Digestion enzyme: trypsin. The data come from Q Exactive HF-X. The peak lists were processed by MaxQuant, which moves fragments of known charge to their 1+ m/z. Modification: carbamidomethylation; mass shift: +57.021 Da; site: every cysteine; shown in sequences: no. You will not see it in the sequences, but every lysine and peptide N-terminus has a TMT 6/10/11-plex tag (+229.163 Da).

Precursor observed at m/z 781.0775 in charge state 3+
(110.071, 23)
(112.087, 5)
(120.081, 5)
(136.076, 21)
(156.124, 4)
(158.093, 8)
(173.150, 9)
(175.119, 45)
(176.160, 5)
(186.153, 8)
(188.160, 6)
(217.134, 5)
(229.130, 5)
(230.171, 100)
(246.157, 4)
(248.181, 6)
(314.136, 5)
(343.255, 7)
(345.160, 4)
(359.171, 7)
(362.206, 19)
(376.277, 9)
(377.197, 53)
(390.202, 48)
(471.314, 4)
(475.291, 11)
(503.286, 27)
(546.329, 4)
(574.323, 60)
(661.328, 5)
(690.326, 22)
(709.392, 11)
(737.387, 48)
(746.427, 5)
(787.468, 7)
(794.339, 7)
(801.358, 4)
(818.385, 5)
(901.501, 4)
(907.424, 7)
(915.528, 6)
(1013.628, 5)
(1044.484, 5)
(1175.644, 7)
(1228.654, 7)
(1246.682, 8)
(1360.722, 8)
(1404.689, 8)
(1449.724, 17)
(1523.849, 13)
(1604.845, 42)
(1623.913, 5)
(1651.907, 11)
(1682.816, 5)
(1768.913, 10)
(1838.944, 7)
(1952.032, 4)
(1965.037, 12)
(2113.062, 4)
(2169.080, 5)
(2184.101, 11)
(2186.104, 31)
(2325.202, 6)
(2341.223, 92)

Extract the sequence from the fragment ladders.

From precursor m/z 781.0775 and charge 3+, the neutral mass comes to 2340.211 Da.

The y ladder begins at 19.018 (water plus a proton) and is read from the C-terminus:
y1 175.119: +156.101 = R
y2 246.157: +71.038 = A
y3 377.197: +131.040 = M
y? 690.326: +313.129 = unidentified residues
y? 818.385: +128.059 = Q
y? 1175.644: +357.259 = K(+229.16)
y? 1246.682: +71.038 = A
y? 1360.722: +114.040 = N
y? 1604.845: +244.123 = a gap that may be F + P, or L/I + M (this step gives no order)
y? 1838.944: +234.099 = a gap that may be A + Y, or F + S, or H + P (this step gives no order)
y? 1952.032: +113.088 = L/I
Gap between the last y ion and the whole peptide (MH+): 389.19 = C(+57.02) with the terminal +229.16

Stepping through the b ions from the N-terminus, beginning from a proton (1.007):
b1 390.202: +389.195 = C(+57.02) with the terminal +229.16
b2 503.286: +113.084 = L/I
b3 574.323: +71.037 = A
b4 737.387: +163.064 = Y
b? 1523.849: +786.462 = unidentified residues
b? 1651.907: +128.058 = Q
b? 1965.037: +313.130 = unidentified residues
From: last b ion; to: whole peptide (MH+ - H2O); difference: 358.17 = unidentified residues

Combined: CLAY{244.123}NAKQ{313.130}MAR. These steps give only the mass of each gap. Leu and Ile weigh the same, so both are written L.

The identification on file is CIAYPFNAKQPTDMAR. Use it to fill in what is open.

244.123 = PF (calculated 244.121)
313.130 = PTD (calculated 313.127)
The peptide's calculated mass is 2340.212 Da.

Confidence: 99%
Fragment assignments:
R-17 immonium 112.087
F immonium 120.081
Y immonium 136.076
y1-17 158.093
y1 175.119
y2-17 229.130
cleaved tag 230.171
y2 246.157
internal-PTD 314.136
internal-PFN 359.171
a1 362.206
y3 377.197
b1 390.202
a2 475.291
b2 503.286
a3 546.329
b3 574.323
y6 690.326
a4 709.392
b4 737.387
internal-PFNAK 787.468
y7-17 801.358
y7 818.385
internal-PFNAKQ 915.528
y8 1175.644
y9 1246.682
y10 1360.722
b9 1523.849
y12 1604.845
a10 1623.913
b10 1651.907
y14 1838.944
y15 1952.032
b13 1965.037
p 2341.223